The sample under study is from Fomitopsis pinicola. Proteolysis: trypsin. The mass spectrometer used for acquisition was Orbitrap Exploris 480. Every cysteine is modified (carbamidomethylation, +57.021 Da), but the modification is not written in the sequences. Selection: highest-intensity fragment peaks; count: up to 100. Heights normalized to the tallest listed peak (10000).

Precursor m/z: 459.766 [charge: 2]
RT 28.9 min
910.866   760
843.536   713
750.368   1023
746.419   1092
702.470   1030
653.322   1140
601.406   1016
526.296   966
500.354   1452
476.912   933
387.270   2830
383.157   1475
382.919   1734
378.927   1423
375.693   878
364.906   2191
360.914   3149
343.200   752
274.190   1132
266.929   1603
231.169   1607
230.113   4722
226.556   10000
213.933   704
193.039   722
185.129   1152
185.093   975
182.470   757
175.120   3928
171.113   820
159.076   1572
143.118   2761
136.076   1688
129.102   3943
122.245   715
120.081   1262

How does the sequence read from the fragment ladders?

The neutral mass calculated from the precursor m/z 459.766 and charge 2+ is 917.517 Da.

y ladder, starting at 19.018 for water plus a proton, read from the C-terminus:
y1 175.120: +156.102 = R
y2 274.190: +99.070 = V
y3 387.270: +113.080 = L/I
y4 500.354: +113.084 = L/I
y5 601.406: +101.052 = T
Last y ion to whole peptide (MH+): 317.12 = tentatively M + W, order unknown

These singly charged ions give only part of the sequence: <gap 317.12>TLLVR. Mass does not tell L from I, so L stands for either.

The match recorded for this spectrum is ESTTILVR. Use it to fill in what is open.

317.12 Da is EST, whose residues add up to 317.122.
Its calculated mass is 917.518 Da, and the precursor gives 917.517.

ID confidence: firm, 99%
Identified fragments: 175.120 [y1]; 274.190 [y2]; 387.270 [y3]; 500.354 [y4]; 601.406 [y5]